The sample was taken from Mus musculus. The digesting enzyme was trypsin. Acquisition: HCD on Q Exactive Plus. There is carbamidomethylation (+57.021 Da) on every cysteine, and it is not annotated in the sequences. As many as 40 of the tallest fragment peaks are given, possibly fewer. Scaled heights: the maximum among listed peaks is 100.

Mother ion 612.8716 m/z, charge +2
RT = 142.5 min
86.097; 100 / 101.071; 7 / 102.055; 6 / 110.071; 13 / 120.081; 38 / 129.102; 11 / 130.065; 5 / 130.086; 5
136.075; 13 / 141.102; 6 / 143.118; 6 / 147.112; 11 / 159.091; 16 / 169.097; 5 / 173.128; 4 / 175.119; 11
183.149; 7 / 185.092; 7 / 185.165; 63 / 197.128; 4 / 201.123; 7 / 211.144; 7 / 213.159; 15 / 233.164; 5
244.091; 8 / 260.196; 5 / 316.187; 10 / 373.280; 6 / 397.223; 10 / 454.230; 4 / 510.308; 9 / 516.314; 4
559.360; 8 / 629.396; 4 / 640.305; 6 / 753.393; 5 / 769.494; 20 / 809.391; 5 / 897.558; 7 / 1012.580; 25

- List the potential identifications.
  LVDGAPLWLLK
Confidence: 0.99

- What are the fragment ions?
  86.097 imm(L/I), 129.102 y1-H2O, 130.086 y1-NH3, 141.102 internal AP-CO, 147.112 y1, 159.091 imm(W), 169.097 internal AP, 183.149 internal PL-CO, 185.165 a2, 211.144 internal PL, 213.159 b2, 244.091 internal DGA, 260.196 y2, 373.280 y3, 397.223 internal PLW, 510.308 internal PLWL, 559.360 y4, 769.494 y6, 897.558 y8, 1012.580 y9